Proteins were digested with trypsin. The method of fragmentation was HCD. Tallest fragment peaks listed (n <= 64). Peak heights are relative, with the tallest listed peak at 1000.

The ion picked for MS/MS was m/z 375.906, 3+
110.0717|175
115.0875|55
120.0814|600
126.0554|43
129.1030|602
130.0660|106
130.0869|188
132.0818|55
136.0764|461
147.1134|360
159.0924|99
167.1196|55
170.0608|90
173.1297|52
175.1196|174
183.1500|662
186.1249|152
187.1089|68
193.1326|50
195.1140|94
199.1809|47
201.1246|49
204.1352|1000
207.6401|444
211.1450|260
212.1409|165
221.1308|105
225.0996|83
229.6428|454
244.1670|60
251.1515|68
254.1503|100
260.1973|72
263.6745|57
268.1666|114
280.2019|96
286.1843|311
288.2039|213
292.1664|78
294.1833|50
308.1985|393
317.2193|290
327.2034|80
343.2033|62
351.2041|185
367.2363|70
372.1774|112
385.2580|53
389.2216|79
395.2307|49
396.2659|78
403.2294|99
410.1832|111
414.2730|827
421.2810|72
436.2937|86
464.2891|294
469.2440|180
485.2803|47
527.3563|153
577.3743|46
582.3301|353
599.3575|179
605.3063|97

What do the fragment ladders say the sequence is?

The precursor at m/z 375.906, charge 3+, has a neutral mass of 1124.696 Da.

y series from the C-terminal end, starting value H2O + H+ (19.018):
y1 147.1134: +128.0956 = K
y2 204.1352: +57.0218 = G
y3 317.2193: +113.0841 = L/I
y4 414.2730: +97.0537 = P
y5 527.3563: +113.0833 = L/I
Remainder from the last y ion to MH+: 598.35 = unidentified residues

Starting from a proton (1.007), the b series reads from the N-terminus:
b2 292.1664: +291.1591 = possibly K + Y (order not shown)
b3 389.2216: +97.0552 = P
b5 599.3575: +210.1359 = possibly L/I + P (order not shown)

So far the sequence reads [291.1591]P[210.1359]LPLGK, with masses in place of the unread parts. Each L may be isoleucine.

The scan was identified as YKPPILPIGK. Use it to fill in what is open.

YK weighs 291.158, for the gap of 291.1591.
PI weighs 210.137, for the gap of 210.1359.
The whole peptide comes to 1124.696 Da, against 1124.696 measured.

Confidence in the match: 99%
Peak assignments: 129.10 [y1-H2O+] | 130.09 [y1-NH3+] | 136.08 [imm(Y)] | 147.11 [y1+] | 186.12 [y2-H2O+] | 187.11 [y2-NH3+] | 195.11 [b3++] | 204.14 [y2+] | 207.64 [y4++] | 268.17 [int. PIG] | 292.17 [b2+] | 308.20 [int. PPI] | 317.22 [y3+] | 389.22 [b3+] | 414.27 [y4+] | 421.28 [int. PPIL] | 436.29 [int. KPPI] | 469.24 [b4-NH3+] | 527.36 [y5+] | 582.33 [b5-NH3+] | 599.36 [b5+]